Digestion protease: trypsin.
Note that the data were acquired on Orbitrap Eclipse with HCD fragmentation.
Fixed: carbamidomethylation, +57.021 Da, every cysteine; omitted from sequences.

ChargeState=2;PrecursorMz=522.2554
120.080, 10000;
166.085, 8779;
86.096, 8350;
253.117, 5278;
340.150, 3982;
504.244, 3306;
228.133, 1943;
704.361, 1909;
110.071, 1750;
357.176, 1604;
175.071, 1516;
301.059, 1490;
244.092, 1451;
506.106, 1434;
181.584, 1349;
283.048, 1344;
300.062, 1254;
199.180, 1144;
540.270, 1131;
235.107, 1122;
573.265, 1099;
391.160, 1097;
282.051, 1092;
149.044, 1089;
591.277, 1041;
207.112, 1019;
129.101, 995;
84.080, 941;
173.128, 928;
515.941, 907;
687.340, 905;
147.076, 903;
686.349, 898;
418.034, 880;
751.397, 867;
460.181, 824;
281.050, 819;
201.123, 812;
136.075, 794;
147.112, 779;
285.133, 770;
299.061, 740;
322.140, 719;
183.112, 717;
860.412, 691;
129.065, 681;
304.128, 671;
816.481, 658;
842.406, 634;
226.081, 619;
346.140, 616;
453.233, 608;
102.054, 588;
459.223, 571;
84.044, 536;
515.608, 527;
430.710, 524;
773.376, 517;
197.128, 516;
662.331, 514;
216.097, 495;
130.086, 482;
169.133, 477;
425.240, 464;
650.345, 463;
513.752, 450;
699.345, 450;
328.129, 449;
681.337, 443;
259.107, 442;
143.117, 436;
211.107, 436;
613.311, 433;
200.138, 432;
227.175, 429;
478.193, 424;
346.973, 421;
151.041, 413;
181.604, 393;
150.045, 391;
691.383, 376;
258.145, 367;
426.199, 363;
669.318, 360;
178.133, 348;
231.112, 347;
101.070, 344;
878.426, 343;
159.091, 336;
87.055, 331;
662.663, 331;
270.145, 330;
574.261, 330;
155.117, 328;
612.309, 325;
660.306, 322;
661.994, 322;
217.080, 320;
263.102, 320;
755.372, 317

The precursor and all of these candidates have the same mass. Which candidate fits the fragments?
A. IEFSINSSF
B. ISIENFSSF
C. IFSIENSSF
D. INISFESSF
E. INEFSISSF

INEFSISSF (E). Matching b and y ions: 5 for A, 6 for B, 5 for C, 6 for D and 12 for E.

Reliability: 99%
Ion assignments: 166.085 = y1+; 253.117 = y2+; 340.150 = y3+; 453.233 = y4+; 540.270 = y5+; 687.340 = y6+; 228.133 = b2+; 357.176 = b3+; 504.244 = b4+; 591.277 = b5+; 704.361 = b6+; 878.426 = b8+; 235.107 = y2-H2O+; 322.140 = y3-H2O+; 669.318 = y6-H2O+; 211.107 = b2-NH3+; 573.265 = b5-H2O+; 686.349 = b6-H2O+; 773.376 = b7-H2O+; 860.412 = b8-H2O+; 200.138 = a2+; 147.076 = internal-SS-CO; 173.128 = internal-SI-CO; 175.071 = internal-SS; 183.112 = internal-SI-H2O; 201.123 = internal-SI; 216.097 = internal-NE-CO; 226.081 = internal-NE-H2O; 244.092 = internal-NE; 391.160 = internal-NEF; 478.193 = internal-NEFS; 84.044 = imm(E-H2O); 86.096 = imm(L/I); 87.055 = imm(N); 102.054 = imm(E); 120.080 = imm(F)